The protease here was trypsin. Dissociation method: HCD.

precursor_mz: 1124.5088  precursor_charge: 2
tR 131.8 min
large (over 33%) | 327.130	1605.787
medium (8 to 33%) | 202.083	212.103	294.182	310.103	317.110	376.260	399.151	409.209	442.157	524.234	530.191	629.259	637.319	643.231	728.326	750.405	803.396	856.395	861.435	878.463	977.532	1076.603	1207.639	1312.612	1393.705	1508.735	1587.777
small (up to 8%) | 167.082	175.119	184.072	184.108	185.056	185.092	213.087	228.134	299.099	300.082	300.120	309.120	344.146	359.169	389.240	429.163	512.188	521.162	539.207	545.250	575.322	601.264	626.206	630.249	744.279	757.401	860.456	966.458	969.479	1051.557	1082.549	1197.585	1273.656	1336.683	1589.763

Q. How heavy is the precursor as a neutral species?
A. In daltons, 2247.003, from (m/z − 1.00728) × 2.

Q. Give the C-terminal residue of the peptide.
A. Lysine [K].

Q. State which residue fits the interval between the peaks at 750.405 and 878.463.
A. The difference is 128.058, which corresponds to glutamine (Q), residue mass 128.059.

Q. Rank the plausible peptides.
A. NSDPNDPN(deam)GEMVVQLLDDFK (confidence 99%)

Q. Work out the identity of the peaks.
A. y2 294.182, y3 409.209, y4 524.234, y5 637.319, y6 750.405, y7 878.463, y8 977.532, y9 1076.603, y10 1207.639, y11 1336.683, y12 1393.705, y13 1508.735, y14 1605.787, y14^2 803.396, y17^2 966.458, b2 202.083, b3 317.110, b6 643.231, y7-H2O 860.456, y7-NH3 861.435, y14-H2O 1587.777, b2-H2O 184.072, b2-NH3 185.056, b3-H2O 299.099, b3-NH3 300.082, b6-NH3 626.206, int. PN-CO 184.108, int. DP-CO 185.092, int. PN 212.103, int. DP 213.087, int. VQ 228.134, int. SDP 300.120, int. DPN 327.130, int. LDD 344.146, int. PN(deam)GE 399.151, int. DPND 442.157, int. PN(deam)GEM 530.191, int. PNDPN(deam) 539.207, int. PN(deam)GEMV 629.259

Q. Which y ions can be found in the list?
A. y2, y3, y4, y5, y6, y7, y8, y9, y10, y11, y12, y13, y14 and y17.

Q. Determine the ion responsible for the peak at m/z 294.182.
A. m/z 294.182 is y2: the last 2 residues (FK), charge 1+.

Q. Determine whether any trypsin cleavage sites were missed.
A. Missed cleavages: none.

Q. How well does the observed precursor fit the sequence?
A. The expected m/z is 1124.5073, making the error +1.3 ppm.